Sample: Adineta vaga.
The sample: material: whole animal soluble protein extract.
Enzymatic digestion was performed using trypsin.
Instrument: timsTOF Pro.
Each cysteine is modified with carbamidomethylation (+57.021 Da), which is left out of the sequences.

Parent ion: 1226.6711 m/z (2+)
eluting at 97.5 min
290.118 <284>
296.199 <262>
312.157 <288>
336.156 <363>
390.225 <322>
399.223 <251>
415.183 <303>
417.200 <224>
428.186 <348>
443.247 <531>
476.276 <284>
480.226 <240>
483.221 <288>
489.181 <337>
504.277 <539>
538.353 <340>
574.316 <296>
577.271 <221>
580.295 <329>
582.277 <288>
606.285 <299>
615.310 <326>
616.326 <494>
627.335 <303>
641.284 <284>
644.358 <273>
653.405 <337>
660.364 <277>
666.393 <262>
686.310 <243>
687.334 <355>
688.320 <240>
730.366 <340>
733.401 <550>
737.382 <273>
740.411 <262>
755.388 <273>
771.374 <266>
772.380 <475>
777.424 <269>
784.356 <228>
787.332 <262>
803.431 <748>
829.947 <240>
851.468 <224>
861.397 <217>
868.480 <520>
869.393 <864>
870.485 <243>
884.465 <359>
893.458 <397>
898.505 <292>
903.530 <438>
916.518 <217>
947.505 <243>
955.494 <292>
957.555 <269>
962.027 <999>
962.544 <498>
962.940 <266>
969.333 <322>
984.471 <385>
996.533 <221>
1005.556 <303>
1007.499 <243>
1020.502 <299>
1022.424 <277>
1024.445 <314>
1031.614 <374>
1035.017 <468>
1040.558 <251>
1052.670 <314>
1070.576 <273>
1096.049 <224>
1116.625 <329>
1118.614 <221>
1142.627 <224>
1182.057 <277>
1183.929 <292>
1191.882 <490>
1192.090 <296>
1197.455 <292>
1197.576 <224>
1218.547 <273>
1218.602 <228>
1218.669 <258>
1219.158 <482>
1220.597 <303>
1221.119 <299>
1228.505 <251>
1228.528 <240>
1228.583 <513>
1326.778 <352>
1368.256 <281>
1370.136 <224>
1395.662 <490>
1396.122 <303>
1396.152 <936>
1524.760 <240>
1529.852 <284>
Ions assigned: 962.027 y(18)^2, 803.431 y(7), 504.277 y(4), 443.247 b(4), 868.480 b(8), 1326.778 y(12), 1116.625 y(10), 627.335 b(6), 1005.556 y(19)^2, 898.505 y(8)-H2O, 955.494 b(9), 737.382 b(7)-H2O, 755.388 b(7), 296.199 b(3)-H2O, 740.411 y(14)-H2O^2, 417.200 int(SLES), 851.468 b(8)-NH3, 996.533 y(19)-H2O^2, 916.518 y(8)
Assignment: LSLESPQLSGNPLSIIGELTIDR (very strong, 99%)
Mods: none
Theoretical neutral mass: 2451.3221 Da
Mass error: +2.3 ppm
Share of listed intensity explained: 21%
Bonds covered: 11 of 22
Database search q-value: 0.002
Observed mass: 2451.328 Da
Specificity: one end was not made by the enzyme
Residues the ladder does not order: L1-E4, G10-N11, P12-L13, S14-I15, G17-L19, T20-R23